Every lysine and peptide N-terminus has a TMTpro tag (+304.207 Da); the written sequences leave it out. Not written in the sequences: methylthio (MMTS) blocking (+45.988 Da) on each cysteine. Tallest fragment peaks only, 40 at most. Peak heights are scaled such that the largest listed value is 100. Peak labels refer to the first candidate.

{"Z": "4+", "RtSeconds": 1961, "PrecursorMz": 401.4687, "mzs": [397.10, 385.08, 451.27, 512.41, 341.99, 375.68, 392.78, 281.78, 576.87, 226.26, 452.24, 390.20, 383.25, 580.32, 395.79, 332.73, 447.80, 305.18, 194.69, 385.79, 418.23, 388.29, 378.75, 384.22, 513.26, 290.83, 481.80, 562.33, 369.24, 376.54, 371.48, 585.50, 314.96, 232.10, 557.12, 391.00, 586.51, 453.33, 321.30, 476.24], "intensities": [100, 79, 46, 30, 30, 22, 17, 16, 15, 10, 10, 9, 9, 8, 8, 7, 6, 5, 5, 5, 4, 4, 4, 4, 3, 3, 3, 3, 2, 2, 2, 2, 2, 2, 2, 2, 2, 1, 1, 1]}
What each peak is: 451.27 -> y1; 226.26 -> y1++; 580.32 -> y2; 383.25 -> b3++; 447.80 -> b4++; 512.41 -> b5++; 341.99 -> b5+++; 576.87 -> b6++; 385.08 -> b6+++; 562.33 -> y2-H2O; 397.10 -> precursor-H2O++++; 452.24 -> y1 isotope
Peptide call: WHHEEEK - 0.99
Share of listed intensity explained: 71%
Cleavages seen: 4 of 6
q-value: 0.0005
From protein: G patch domain-containing protein 4 (GPATCH4, Q5T3I0)
Residues: 296-302
Measured neutral mass: 1601.846 Da
Order not shown by the fragments: W1-H3

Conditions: In terms of species, the sample is from Homo sapiens. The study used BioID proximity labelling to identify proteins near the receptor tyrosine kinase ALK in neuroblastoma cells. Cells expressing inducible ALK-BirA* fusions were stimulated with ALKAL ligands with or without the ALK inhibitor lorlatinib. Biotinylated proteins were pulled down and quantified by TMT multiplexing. The sample was digested using trypsin. Spectra were recorded on Orbitrap Fusion Lumos using CID fragmentation. Fragment masses are of low resolution, good to about 0.5 m/z.